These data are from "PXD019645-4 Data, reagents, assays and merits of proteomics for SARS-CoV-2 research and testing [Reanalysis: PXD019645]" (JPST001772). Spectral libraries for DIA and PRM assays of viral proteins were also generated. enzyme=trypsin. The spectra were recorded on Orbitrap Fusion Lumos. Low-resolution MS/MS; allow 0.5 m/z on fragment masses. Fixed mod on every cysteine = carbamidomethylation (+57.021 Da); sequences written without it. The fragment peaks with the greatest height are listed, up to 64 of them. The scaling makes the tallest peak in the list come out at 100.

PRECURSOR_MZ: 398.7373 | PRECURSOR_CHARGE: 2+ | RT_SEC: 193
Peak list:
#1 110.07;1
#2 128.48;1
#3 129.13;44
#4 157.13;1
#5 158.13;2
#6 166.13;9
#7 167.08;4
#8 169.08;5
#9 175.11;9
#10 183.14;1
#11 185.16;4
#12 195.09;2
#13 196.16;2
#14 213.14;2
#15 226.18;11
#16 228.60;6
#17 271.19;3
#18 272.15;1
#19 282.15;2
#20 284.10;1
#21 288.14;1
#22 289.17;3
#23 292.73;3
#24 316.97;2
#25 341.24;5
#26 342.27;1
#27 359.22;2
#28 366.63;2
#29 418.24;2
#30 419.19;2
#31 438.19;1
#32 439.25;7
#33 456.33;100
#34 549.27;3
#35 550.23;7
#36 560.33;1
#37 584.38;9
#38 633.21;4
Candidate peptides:
1) DPKPALR, probability 0.60
2) DPKPAIR, probability 0.35
I/L variants: identical fragment masses.
Neutral mass: 795.460 Da
What each peak is (first sequence):
y1	175.11
y3	359.22
y4	456.33
y4²⁺	228.60
y5	584.38
y5²⁺	292.73
y2-NH3	271.19
y4-NH3	439.25
a2	185.16